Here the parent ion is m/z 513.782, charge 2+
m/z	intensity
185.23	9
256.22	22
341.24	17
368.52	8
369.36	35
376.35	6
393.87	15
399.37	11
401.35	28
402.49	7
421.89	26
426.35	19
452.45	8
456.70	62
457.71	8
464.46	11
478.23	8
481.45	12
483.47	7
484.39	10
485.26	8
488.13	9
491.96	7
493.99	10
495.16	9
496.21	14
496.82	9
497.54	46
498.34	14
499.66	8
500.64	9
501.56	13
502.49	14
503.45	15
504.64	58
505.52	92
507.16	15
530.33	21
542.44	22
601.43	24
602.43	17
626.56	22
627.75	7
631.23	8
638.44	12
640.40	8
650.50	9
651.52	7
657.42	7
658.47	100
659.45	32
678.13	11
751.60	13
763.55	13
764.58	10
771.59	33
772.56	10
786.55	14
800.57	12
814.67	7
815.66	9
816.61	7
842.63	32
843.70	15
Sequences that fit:
* ALALGAEPER	very high
PTMs: none
Calculated monoisotopic mass: 1025.5506 Da
Share of listed intensity explained: 48%
Bond coverage: 6 of 9
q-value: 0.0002
What each peak is:
185.23	9	b2+
256.22	22	b3+
341.24	17	unknown
368.52	8	unknown
369.36	35	b4+
376.35	6	unknown
393.87	15	unknown
399.37	11	unknown
401.35	28	y3+
402.49	7	y3+ 13C
421.89	26	y8++
426.35	19	b5+
452.45	8	unknown
456.70	62	unknown
457.71	8	unknown
464.46	11	unknown
478.23	8	unknown
481.45	12	unknown
483.47	7	unknown
484.39	10	unknown
485.26	8	unknown
488.13	9	unknown
491.96	7	unknown
493.99	10	unknown
495.16	9	unknown
496.21	14	unknown
496.82	9	unknown
497.54	46	b6+
498.34	14	unknown
499.66	8	unknown
500.64	9	unknown
501.56	13	unknown
502.49	14	unknown
503.45	15	unknown
504.64	58	precursor-H2O++
505.52	92	unknown
507.16	15	unknown
530.33	21	y4+
542.44	22	unknown
601.43	24	y5+
602.43	17	unknown
626.56	22	b7+
627.75	7	b7+ 13C
631.23	8	unknown
638.44	12	unknown
640.40	8	y6-H2O+
650.50	9	unknown
651.52	7	unknown
657.42	7	unknown
658.47	100	y6+
659.45	32	y6+ 13C
678.13	11	unknown
751.60	13	unknown
763.55	13	unknown
764.58	10	unknown
771.59	33	y7+
772.56	10	y7+ 13C
786.55	14	unknown
800.57	12	unknown
814.67	7	unknown
815.66	9	unknown
816.61	7	unknown
842.63	32	y8+
843.70	15	y8+ 13C

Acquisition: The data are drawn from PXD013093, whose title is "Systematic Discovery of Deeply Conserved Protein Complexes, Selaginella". organism=Selaginella moellendorffii. enzyme=trypsin. Source instrument: Orbitrap Fusion Lumos. Low-resolution MS/MS; allow 0.5 m/z on fragment masses.